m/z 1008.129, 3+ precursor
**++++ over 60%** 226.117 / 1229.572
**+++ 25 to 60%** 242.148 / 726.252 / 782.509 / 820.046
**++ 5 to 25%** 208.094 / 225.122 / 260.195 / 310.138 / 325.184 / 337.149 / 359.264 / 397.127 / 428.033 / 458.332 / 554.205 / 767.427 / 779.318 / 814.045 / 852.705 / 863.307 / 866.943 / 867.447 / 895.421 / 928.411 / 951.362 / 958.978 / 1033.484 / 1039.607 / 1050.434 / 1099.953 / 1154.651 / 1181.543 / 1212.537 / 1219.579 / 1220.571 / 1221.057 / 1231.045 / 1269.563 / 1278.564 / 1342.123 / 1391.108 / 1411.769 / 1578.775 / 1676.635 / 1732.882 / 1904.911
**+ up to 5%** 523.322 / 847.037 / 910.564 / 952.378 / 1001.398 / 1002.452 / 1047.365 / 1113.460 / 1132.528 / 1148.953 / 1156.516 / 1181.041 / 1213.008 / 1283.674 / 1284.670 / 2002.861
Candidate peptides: {"IQPQPPDEDGDHS[+79.9663]DKEDEQPQVVVLK": 0.99}
Modified residues: phosphorylation on S13 | Chemical formula: C125H197N34O51P | Theoretical neutral mass: 3021.3605 Da | Explained intensity: 59% | Bond coverage: 10 of 25 | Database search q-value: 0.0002 | Observed mass: 3021.365 Da
Annotation:
260.195  y2
359.264  y3
458.332  y4
782.509  y7
910.564  y8
1039.607  y9
1283.674  y11
1411.769  y12
1278.564  y22 2+
1391.108  y24 2+
242.148  b2
1732.882  y15-H3PO4
866.943  y15-H3PO4 2+
1904.911  y17-H3PO4
1181.041  y21-H3PO4 2+
1229.572  y22-H3PO4 2+
1342.123  y24-H3PO4 2+
225.122  b2-NH3
1002.452  precursor-NH3 3+
226.117  int(QP)
310.138  int(PPD)
325.184  int(PQV)
523.322  int(PQVVV)
554.205  int(PPDED)
867.447  y15-H3PO4 2+ iso1
1181.543  y21-H3PO4 2+ iso1
1284.670  y11 iso1

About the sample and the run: Species in the dataset: Macaca mulatta and Rattus norvegicus. Recorded for this sample: material: dorsolateral prefrontal cortex; time: 25.3 years of age; age group: aged; extract: heat-stable fraction, TiO2 phosphopeptide enrichment. Enzyme used for proteolysis: trypsin. The instrument was Q Exactive.